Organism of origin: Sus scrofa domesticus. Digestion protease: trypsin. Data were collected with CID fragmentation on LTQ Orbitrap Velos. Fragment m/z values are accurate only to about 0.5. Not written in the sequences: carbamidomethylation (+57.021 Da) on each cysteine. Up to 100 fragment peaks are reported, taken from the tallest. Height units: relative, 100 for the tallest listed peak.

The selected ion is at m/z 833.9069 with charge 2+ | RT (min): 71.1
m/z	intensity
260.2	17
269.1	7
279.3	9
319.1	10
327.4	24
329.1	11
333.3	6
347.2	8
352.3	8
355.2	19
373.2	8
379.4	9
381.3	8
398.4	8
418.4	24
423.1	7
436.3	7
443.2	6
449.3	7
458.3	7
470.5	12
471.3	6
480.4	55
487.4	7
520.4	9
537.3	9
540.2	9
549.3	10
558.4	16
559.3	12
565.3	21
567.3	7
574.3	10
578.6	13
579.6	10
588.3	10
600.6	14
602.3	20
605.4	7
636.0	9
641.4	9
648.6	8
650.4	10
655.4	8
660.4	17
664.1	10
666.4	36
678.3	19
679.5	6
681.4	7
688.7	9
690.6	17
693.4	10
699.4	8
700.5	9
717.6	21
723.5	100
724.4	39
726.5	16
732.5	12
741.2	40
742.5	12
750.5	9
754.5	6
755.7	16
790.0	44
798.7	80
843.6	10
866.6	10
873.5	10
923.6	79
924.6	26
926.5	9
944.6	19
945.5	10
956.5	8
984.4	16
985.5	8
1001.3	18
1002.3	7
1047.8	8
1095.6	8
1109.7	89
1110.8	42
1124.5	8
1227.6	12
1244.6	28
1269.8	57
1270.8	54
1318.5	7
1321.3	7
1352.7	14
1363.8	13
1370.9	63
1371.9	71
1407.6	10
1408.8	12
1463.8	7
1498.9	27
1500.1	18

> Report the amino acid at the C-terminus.
Lysine, i.e. K.

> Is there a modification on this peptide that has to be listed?
Negative.

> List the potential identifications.
#1 APQTCWVTGWGYLK - almost certain

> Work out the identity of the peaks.
- y_2, 260.2
- y_4, 480.4
- y_5, 666.4
- y_6, 723.5
- y_8, 923.6
- y_9, 1109.7
- y_10, 1269.8
- y_11, 1370.9
- y_12, 1498.9
- y_13^2, 798.7
- b_4, 398.4
- b_5, 558.4
- b_7, 843.6
- b_8, 944.6
- b_11, 1244.6
- b_12, 1407.6
- b_3-18, 279.3
- b_4-17, 381.3
- b_6-18, 726.5
- b_8-18, 926.5
- b_11-17, 1227.6
- a_3, 269.1
- y_6 iso1, 724.4
- y_8 iso1, 924.6
- b_8 iso1, 945.5
- y_9 iso1, 1110.8
- y_10 iso1, 1270.8

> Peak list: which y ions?
y2, y4, y5, y6, y8, y9, y10, y11, y12 and y13.

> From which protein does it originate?
Acrosin (ACR, P08001), residues 171 to 184; number of other genes with the same peptide: 9.

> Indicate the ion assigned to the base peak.
The peak at m/z 723.5 belongs to y_6, i.e. the last 6 residues (GWGYLK), charge 1+.

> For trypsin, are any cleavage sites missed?
It has none.